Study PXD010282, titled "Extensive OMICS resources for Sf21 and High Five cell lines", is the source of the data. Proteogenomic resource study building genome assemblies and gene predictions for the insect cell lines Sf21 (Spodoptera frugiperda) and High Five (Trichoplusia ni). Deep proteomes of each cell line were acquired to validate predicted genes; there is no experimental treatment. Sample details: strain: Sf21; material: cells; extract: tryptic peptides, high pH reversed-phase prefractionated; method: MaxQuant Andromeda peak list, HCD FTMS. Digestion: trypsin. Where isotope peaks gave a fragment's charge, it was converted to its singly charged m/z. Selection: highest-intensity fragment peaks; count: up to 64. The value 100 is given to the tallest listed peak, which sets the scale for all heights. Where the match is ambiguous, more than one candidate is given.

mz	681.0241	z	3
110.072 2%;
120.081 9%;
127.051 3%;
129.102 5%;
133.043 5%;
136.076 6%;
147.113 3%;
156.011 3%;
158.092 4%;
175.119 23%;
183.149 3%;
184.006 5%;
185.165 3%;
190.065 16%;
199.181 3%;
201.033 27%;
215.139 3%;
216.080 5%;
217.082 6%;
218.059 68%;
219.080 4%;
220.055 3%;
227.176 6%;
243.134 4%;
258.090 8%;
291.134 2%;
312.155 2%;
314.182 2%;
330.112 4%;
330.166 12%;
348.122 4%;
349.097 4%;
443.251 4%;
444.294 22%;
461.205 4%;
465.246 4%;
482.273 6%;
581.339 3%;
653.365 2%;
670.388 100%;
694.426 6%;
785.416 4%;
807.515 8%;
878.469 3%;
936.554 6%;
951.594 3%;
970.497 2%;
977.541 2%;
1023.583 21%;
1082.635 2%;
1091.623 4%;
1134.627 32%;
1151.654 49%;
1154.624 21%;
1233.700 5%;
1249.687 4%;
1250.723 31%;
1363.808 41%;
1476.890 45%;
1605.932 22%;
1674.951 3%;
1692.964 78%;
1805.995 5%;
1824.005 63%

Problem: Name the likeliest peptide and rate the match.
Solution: {"GC[Carbamidomethyl]MSELLVPLRDPELGVR": "99%"}

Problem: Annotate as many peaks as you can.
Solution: 133.043: immonium C(cam) | 158.092: y1-NH3 | 175.119: y1 | 190.065: a2 | 199.181: int LL-CO | 215.139: int EL-CO | 217.082: int SE | 218.059: b2 | 219.080: int MS | 227.176: int LL | 243.134: int EL | 312.155: int SEL-H2O | 314.182: y3-NH3 | 330.112: int MSE-H2O | 330.166: int SEL | 348.122: int MSE | 349.097: b3 | 443.251: int SELL | 444.294: y4 | 461.205: int MSEL | 482.273: int PLRD | 653.365: y6-NH3 | 670.388: y6 | 785.416: y7 | 1134.627: y10-NH3 | 1151.654: y10 | 1233.700: y11-NH3 | 1250.723: y11 | 1363.808: y12 | 1476.890: y13 | 1605.932: y14 | 1674.951: y15-H2O | 1692.964: y15 | 1805.995: y16-H2O | 1824.005: y16

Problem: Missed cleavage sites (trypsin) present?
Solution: The peptide has 1, after R11.

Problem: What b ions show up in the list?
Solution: b2 and b3.

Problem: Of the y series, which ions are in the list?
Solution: y1, y4, y6, y7, y10, y11, y12, y13, y14, y15 and y16.

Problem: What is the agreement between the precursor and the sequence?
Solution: Taking 681.0238 as the calculated m/z, the error equals +0.4 ppm.